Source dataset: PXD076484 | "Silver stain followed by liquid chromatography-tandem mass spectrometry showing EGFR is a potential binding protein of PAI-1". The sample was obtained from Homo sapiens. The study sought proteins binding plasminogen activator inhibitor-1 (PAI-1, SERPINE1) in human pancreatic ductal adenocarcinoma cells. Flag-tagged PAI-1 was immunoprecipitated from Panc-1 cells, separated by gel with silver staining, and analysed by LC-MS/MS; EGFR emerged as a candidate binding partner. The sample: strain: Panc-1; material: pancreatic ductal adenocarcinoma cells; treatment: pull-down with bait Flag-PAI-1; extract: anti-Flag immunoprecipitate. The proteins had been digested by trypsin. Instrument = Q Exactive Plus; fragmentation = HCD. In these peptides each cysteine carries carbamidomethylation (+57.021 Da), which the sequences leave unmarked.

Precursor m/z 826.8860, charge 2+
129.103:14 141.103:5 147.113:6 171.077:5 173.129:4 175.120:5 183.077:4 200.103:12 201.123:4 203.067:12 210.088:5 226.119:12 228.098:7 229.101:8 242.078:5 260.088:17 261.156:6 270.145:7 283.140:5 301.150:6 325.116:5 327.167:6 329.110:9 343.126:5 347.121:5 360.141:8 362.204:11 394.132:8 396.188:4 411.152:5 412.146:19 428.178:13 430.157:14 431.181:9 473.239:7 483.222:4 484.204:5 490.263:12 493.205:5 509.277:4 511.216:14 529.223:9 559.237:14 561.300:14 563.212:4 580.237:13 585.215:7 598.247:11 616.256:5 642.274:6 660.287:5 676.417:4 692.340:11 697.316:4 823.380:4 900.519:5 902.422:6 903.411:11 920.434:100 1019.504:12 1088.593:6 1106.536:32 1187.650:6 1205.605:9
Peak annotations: 129.10 -> y1-H2O, 147.11 -> y1, 173.13 -> internal TV-CO, 200.10 -> internal AQ, 201.12 -> internal TV, 203.07 -> b2, 229.10 -> internal PM, 242.08 -> b3-H2O, 260.09 -> b3, 261.16 -> y2, 283.14 -> internal AQT-H2O, 301.15 -> internal AQT, 329.11 -> b4-H2O, 347.12 -> b4, 360.14 -> internal PMM, 362.20 -> y3, 430.16 -> b5-H2O, 431.18 -> internal PMMA, 473.24 -> y4-NH3, 490.26 -> y4, 529.22 -> b6-H2O, 559.24 -> internal PMMAQ, 561.30 -> y5, 616.26 -> b7-H2O, 660.29 -> internal PMMAQT, 692.34 -> y6, 823.38 -> y7, 902.42 -> y8-H2O, 903.41 -> y8-NH3, 920.43 -> y8, 1019.50 -> y9, 1106.54 -> y10, 1205.61 -> y11
Candidate sequences:
* SDGSTVSVPMMAQTNK: 99%
Modifications: none
Precursor error: +1.7 ppm
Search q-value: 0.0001
From protein: Plasminogen activator inhibitor 1 (SERPINE1, P05121)
Organism: Homo sapiens
Observed mass: 1651.757 Da
Residues whose order the peaks leave open: S1-D2